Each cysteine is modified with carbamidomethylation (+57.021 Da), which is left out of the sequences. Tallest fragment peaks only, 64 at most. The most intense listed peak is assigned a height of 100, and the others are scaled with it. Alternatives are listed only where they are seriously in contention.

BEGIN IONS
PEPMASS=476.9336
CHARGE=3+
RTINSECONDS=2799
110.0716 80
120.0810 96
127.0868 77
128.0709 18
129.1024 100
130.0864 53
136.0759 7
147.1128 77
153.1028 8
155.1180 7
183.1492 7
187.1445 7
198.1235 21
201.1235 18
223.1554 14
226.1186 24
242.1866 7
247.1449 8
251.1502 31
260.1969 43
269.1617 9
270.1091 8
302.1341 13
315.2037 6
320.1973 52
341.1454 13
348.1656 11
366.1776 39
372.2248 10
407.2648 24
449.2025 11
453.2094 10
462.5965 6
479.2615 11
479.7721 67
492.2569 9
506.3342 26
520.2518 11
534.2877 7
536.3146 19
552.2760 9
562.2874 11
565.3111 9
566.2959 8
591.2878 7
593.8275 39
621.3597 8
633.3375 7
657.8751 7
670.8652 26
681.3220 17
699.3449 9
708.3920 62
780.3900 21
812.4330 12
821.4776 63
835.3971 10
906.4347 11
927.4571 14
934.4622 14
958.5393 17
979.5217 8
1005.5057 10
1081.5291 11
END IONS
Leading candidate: AK(+43.01)DLHLSDVFLK [leaning]; or (+43.01)-AKDLHLSDVFLK [doubtful]
The peaks do not settle the modification site.
Observed mass: 1427.779 Da
Annotated peaks for the first candidate: imm(H) 110.0716, imm(F) 120.0810, y1-18 129.1024, y1-17 130.0864, y1 147.1128, internal LS 201.1235, internal LH-28 223.1554, b2-17 226.1186, y2-18 242.1866, internal VF 247.1449, internal LH 251.1502, y2 260.1969, internal SDV 302.1341, b3-17 341.1454, internal DLH 366.1776, y3 407.2648, internal SDVF 449.2025, internal HLSD 453.2094, internal DLHL 479.2615, y8^2+ 479.7721, y4 506.3342, y9^2+ 536.3146, b5-17 591.2878, y10^2+ 593.8275, y5 621.3597, y11-17^2+ 670.8652, y6 708.3920, y7 821.4776, b8-17 906.4347, y8 958.5393, b9-17 1005.5057

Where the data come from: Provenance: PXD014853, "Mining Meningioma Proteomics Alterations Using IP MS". Source species: Homo sapiens. Conditions of this sample: material: brain tumor tissue lysate; treatment: immunoprecipitation with anti-ANXA2 antibody; extract: ANXA2 immunoprecipitate, SDS-PAGE separated. The digesting enzyme was trypsin. Tandem mass spectra were obtained on Q Exactive by means of HCD fragmentation.